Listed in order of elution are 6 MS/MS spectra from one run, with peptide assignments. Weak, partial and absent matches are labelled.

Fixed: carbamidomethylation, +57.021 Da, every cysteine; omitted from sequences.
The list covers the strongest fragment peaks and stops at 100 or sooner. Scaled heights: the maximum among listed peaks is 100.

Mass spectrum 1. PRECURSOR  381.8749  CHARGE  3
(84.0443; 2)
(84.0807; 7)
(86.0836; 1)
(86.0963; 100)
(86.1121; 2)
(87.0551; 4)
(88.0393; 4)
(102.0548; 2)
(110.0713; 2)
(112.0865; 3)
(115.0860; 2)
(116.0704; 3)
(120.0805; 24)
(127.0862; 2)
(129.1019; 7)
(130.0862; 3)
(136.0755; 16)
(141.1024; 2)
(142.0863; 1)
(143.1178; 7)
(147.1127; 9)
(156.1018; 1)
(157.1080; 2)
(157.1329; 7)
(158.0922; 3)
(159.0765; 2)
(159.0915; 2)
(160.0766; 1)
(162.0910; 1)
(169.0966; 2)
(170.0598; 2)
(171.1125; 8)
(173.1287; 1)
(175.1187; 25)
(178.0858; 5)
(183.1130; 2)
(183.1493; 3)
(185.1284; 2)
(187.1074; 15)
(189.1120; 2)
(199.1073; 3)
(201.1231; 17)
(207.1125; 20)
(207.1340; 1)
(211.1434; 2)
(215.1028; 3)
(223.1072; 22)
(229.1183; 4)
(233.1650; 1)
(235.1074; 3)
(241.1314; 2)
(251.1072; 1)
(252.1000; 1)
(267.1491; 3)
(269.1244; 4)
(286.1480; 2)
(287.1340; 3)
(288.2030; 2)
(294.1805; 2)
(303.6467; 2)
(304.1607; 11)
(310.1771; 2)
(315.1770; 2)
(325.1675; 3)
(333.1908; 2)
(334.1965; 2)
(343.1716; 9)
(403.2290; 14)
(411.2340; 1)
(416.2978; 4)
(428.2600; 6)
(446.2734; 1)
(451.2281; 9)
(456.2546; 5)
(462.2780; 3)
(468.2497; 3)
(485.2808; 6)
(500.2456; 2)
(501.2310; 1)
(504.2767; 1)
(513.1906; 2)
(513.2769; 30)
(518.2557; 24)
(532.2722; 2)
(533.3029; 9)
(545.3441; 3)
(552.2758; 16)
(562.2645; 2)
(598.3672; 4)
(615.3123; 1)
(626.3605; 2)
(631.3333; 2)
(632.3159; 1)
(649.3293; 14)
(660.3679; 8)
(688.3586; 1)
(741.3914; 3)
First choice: REGLGLDVER
Estimated confidence: 0.99
Mods: none
Formula: C47H82N16O17
Precursor error: -1.3 ppm
Matched intensity: 54%
Cleavages seen: 8 of 9
Protein's organism: Homo sapiens
Order taken from the database: R1-E2
Peaks accounted for: 84.0443 is imm(E-18), 86.0963 is imm(L/I), 88.0393 is imm(D), 102.0548 is imm(E), 112.0865 is imm(R-17), 143.1178 is GL-28 internal, 157.1080 is y1-18, 158.0922 is y1-17, 171.1125 is GL internal, 175.1187 is y1, 187.1074 is DV-28 internal, 201.1231 is LD-28 internal, 215.1028 is DV internal, 229.1183 is LD internal, 269.1244 is b2-17, 286.1480 is b2, 287.1340 is y2-17, 304.1607 is y2, 315.1770 is a3, 343.1716 is b3, 403.2290 is y3, 428.2600 is a4, 456.2546 is b4, 485.2808 is a5, 500.2456 is y4-18, 501.2310 is y4-17, 513.2769 is b5, 518.2557 is y4, 598.3672 is a6, 626.3605 is b6, 631.3333 is y5, 688.3586 is y6, 741.3914 is b7

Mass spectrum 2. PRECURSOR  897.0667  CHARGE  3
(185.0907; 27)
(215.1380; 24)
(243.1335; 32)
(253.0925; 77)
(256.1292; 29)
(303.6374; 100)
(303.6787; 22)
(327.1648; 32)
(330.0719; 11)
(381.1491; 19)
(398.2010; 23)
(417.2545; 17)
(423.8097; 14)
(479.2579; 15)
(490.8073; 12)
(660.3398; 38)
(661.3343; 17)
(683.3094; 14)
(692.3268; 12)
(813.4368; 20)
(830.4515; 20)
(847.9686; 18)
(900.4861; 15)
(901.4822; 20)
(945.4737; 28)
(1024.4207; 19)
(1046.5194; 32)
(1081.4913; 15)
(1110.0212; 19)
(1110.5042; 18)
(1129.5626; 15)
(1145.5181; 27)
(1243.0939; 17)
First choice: ELVHYYEQTSDM(+15.99)MTDAVNENRK
Estimated confidence: 0.55
Other possibilities: ELVHYYEQTSDMM(+15.99)TDAVNENRK (prob. 0.30)
These differ only in where the modification sits.
Protein's organism: Homo sapiens
Peaks accounted for (first sequence): 215.1380 is a2, 243.1335 is b2, 417.2545 is y3, 479.2579 is b4, 660.3398 is y5, 683.3094 is b11^2, 830.4515 is y7, 945.4737 is y8, 1024.4207 is y17^2, 1046.5194 is y9, 1145.5181 is b9-18

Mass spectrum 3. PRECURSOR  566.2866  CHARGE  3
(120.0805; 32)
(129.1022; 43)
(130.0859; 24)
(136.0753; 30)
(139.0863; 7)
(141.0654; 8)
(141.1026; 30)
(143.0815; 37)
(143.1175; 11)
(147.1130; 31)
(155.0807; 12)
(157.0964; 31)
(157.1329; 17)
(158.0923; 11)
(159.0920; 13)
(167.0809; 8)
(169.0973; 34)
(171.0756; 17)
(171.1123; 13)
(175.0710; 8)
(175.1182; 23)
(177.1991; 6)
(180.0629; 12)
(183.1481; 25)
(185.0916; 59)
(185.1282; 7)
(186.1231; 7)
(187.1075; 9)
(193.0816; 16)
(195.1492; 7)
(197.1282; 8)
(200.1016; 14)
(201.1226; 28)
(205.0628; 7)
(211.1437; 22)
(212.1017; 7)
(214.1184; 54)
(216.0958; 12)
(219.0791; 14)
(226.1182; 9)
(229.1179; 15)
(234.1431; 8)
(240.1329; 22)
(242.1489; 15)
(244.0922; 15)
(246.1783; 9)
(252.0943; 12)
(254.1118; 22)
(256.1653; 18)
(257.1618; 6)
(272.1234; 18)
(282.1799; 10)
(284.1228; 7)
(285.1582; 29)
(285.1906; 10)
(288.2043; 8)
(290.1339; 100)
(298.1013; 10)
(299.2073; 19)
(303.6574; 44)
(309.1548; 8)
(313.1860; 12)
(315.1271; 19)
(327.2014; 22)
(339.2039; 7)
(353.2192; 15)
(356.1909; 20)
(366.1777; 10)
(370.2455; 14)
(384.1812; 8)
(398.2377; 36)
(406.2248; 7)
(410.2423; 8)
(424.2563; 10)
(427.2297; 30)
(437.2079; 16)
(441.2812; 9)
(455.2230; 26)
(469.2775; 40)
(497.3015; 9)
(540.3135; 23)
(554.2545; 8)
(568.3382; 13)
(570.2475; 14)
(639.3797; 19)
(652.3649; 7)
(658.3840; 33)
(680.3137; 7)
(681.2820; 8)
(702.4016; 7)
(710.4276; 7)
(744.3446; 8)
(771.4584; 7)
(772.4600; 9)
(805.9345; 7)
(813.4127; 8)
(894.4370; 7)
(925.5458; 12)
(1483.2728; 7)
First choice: AAALAAAVAQDPAASGAPSS
Estimated confidence: 0.99
Mods: none
Formula: C71H117N21O27
Precursor error: -2.8 ppm
Matched intensity: 34%
Cleavages seen: 11 of 19
Protein's organism: Homo sapiens
Order taken from the database: Q10-D11, P12-A17
Peaks accounted for: 143.0815 is b2, 175.0710 is y2-18, 186.1231 is a3, 193.0816 is y2, 214.1184 is b3, 216.0958 is ASG internal, 226.1182 is GAP internal, 240.1329 is PAA internal, 242.1489 is AAV internal, 256.1653 is AAL internal, 272.1234 is y3-18, 284.1228 is DPA internal, 290.1339 is y3, 299.2073 is a4, 313.1860 is AAAV internal, 315.1271 is AQD internal, 327.2014 is b4, 370.2455 is a5, 398.2377 is b5, 441.2812 is a6, 455.2230 is PAASGA internal, 469.2775 is b6, 540.3135 is b7, 639.3797 is b8, 710.4276 is b9, 744.3446 is y9

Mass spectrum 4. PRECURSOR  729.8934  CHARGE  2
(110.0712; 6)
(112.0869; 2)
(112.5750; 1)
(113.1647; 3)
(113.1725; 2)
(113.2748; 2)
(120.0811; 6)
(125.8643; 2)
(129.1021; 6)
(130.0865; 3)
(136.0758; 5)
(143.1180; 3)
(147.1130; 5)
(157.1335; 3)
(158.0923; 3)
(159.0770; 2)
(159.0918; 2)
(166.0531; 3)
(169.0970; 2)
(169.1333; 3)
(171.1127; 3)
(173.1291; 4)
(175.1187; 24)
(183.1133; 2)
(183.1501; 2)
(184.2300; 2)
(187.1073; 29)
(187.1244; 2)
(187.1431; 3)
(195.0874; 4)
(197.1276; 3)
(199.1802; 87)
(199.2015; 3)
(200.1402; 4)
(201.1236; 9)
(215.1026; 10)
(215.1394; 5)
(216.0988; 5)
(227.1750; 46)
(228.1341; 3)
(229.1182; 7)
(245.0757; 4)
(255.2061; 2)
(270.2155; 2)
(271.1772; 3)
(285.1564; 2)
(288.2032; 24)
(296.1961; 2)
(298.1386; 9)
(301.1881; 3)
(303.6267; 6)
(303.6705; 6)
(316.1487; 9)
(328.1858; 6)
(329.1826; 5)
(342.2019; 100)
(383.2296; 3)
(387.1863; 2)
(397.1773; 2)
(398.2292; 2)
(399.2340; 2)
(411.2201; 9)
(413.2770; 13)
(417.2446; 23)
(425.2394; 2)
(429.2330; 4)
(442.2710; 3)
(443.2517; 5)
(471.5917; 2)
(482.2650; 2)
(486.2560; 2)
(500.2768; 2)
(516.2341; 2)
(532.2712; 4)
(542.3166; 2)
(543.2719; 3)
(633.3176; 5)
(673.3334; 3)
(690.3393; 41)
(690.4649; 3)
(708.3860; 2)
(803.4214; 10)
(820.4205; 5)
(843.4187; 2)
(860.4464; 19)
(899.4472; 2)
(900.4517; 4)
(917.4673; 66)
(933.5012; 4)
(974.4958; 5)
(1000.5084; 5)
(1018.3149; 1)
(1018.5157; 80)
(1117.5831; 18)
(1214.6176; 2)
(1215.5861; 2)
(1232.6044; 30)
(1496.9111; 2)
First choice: LLDVTGGLGTDELR
Estimated confidence: 0.99
Mods: none
Formula: C62H107N17O23
Precursor error: -0.2 ppm
Matched intensity: 79%
Cleavages seen: 12 of 13
Protein's organism: Homo sapiens
Order taken from the database: none
Peaks accounted for: 112.0869 is imm(R-17), 143.1180 is GL-28 internal, 158.0923 is y1-17, 159.0770 is TG internal, 171.1127 is GL internal, 173.1291 is VT-28 internal, 175.1187 is y1, 183.1133 is VT-18 internal, 187.1073 is DV-28 internal, 199.1802 is a2, 201.1236 is VT internal, 215.1026 is DV internal, 216.0988 is TGG internal, 227.1750 is b2, 228.1341 is GGL internal, 229.1182 is LD internal, 245.0757 is DE internal, 271.1772 is y2-17, 285.1564 is GGLG internal, 288.2032 is y2, 298.1386 is DVT-18 internal, 316.1487 is DVT internal, 328.1858 is LDV internal, 329.1826 is TGGL internal, 342.2019 is b3, 387.1863 is LGTD internal, 399.2340 is y3-18, 417.2446 is y3, 429.2330 is LDVT internal, 532.2712 is y4, 542.3166 is b5, 633.3176 is y5, 690.3393 is y6, 803.4214 is y7, 843.4187 is y8-17, 860.4464 is y8, 917.4673 is y9, 1000.5084 is y10-18, 1018.5157 is y10, 1117.5831 is y11, 1215.5861 is y12-17, 1232.6044 is y12

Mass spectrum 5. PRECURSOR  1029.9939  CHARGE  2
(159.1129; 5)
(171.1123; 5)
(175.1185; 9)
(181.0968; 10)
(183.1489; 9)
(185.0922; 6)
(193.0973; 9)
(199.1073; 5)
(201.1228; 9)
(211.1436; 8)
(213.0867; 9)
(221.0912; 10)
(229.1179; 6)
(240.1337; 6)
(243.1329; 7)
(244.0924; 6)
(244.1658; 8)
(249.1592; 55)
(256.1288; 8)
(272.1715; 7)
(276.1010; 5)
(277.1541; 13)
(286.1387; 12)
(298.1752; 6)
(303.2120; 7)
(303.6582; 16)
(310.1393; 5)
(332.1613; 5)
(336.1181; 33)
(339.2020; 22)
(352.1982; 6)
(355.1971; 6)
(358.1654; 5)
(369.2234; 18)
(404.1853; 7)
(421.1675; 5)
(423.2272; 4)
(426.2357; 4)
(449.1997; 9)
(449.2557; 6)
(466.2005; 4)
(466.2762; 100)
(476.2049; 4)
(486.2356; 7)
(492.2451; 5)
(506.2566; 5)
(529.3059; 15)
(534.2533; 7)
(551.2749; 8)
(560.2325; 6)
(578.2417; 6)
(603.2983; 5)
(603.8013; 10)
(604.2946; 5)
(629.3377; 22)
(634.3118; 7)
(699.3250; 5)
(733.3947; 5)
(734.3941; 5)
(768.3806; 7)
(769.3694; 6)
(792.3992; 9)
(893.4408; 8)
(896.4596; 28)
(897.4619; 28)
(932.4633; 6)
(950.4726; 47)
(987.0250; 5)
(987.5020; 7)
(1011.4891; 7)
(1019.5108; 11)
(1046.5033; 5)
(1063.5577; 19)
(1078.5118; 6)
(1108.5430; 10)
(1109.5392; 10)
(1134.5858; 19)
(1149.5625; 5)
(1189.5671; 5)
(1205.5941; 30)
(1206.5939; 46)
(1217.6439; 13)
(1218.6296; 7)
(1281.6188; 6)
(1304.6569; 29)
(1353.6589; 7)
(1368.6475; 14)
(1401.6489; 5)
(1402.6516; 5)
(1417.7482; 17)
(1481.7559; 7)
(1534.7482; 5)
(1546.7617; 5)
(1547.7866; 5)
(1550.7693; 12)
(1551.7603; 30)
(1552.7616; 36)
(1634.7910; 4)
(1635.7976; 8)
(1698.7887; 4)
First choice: GYDLELSM(+15.99)ALGTYYPPPR
Estimated confidence: 0.99
Mods: oxidation on M8
Formula: C94H139N21O29S
Precursor error: -1.7 ppm
Matched intensity: 37%
Cleavages seen: 16 of 17
Protein's organism: Homo sapiens
Order taken from the database: G1-Y2
Peaks accounted for: 175.1185 is y1, 193.0973 is a2, 221.0912 is b2, 272.1715 is y2, 332.1613 is M(+15.99)AL internal, 336.1181 is b3, 352.1982 is y3-17, 369.2234 is y3, 449.1997 is b4, 449.2557 is y4-17, 466.2762 is y4, 560.2325 is b5-18, 578.2417 is b5, 629.3377 is y5, 792.3992 is y6, 893.4408 is y7, 932.4633 is y8-18, 950.4726 is y8, 1063.5577 is y9, 1134.5858 is y10, 1281.6188 is y11, 1304.6569 is y12-64, 1368.6475 is y12, 1417.7482 is y13-64, 1481.7559 is y13

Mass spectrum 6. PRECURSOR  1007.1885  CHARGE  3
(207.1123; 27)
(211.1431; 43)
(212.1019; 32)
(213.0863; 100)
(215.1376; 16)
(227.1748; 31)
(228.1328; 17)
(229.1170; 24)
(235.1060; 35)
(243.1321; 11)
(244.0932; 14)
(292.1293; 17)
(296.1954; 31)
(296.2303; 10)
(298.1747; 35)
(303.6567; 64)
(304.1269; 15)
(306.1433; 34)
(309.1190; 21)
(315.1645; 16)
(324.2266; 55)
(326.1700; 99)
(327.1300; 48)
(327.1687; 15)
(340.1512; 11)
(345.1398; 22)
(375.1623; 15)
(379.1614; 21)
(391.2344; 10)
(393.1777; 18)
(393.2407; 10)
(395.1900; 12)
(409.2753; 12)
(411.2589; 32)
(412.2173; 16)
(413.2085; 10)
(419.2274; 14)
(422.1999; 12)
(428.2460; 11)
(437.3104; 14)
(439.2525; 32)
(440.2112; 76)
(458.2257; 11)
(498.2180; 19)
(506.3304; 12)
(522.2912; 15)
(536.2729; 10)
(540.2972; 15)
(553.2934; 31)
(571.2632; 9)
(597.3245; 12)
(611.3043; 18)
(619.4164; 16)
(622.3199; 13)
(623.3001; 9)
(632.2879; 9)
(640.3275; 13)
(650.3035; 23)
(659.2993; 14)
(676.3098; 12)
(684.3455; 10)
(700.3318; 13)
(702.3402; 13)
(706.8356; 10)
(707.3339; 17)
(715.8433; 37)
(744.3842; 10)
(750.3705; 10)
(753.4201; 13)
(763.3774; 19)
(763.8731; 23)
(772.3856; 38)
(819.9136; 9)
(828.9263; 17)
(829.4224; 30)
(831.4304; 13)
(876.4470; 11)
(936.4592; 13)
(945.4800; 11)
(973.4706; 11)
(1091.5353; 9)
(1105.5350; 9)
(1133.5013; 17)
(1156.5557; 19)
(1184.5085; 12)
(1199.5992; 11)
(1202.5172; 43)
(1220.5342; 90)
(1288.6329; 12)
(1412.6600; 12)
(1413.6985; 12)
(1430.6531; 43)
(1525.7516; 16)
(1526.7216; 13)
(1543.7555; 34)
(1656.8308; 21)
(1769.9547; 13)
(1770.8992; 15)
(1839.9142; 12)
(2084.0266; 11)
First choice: ENTLMFM(+15.99)HLSPILLLSLNPDIITGFSS
Estimated confidence: 0.95
Other possibilities: ENTLM(+15.99)FMHLSPILLLSLNPDIITGFSS (prob. 0.05)
These differ only in where the modification sits.
Mods: oxidation on M7
Formula: C137H219N31O41S2
Precursor error: -0.3 ppm
Matched intensity: 56%
Cleavages seen: 14 of 26
Protein's organism: Homo sapiens
Order taken from the database: E1-N2, M5-L9, S16-N18, P19-I21, T23-G24, F25-S27
Peaks accounted for (first sequence): 244.0932 is b2, 292.1293 is GFS internal, 298.1747 is LSP internal, 306.1433 is TGF internal, 315.1645 is SLN internal, 324.2266 is PIL internal, 326.1700 is PDI internal, 327.1300 is b3-18, 340.1512 is y3, 345.1398 is b3, 379.1614 is y4-18, 393.1777 is TGFS internal, 411.2589 is LSPI internal, 412.2173 is SLNP internal, 419.2274 is ITGF internal, 428.2460 is LSLN internal, 437.3104 is PILL internal, 439.2525 is PDII internal, 440.2112 is b4-18, 458.2257 is b4, 498.2180 is y5, 571.2632 is b5-18, 597.3245 is PDIITG internal, 611.3043 is y6, 650.3035 is b11-18^2, 659.2993 is b11^2, 706.8356 is b12-18^2, 707.3339 is b12-17^2, 715.8433 is b12^2, 763.3774 is b13-18^2, 763.8731 is b13-17^2, 772.3856 is b13^2, 819.9136 is b14-18^2, 828.9263 is b14^2, 829.4224 is b14^2 isotope, 936.4592 is y9, 1133.5013 is b9, 1202.5172 is b10-18, 1220.5342 is b10, 1412.6600 is b12-18, 1430.6531 is b12, 1525.7516 is b13-18, 1526.7216 is b13-17, 1543.7555 is b13, 1656.8308 is b14, 1769.9547 is b15, 1839.9142 is b16-17

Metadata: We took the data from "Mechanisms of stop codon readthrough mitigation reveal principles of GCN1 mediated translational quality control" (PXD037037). The study's record names Caenorhabditis elegans and Homo sapiens. Digestion: trypsin. Instrument: Q Exactive HF (fragmentation by HCD).